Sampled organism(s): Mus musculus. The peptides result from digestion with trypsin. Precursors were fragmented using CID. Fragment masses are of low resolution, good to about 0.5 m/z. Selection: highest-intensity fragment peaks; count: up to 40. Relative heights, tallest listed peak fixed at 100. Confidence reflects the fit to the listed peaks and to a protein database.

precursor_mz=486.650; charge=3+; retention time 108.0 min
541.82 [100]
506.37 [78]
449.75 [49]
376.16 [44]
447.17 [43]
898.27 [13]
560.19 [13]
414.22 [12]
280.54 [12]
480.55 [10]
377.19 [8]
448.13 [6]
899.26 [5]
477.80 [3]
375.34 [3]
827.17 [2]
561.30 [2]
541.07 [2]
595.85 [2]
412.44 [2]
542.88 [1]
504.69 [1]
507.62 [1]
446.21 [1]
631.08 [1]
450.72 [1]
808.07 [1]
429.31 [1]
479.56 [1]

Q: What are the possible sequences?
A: (tmt)-LIEELAIAK(tmt)
Conf.: 99%

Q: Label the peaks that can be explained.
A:
280.54,y3^2
376.16,y1
377.19,y1 iso1
414.22,b5^2
447.17,y2
448.13,y2 iso1
449.75,b6^2
480.55,prec-H2O^3
506.37,b7^2
541.82,b8^2
560.19,y3
561.30,y3 iso1
827.17,b5
898.27,b6
899.26,b6 iso1

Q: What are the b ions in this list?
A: b5, b6, b7 and b8.

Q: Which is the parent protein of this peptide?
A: RUN and FYVE domain-containing protein 2 (Rufy2, Q8R4C2), residues 237 to 245.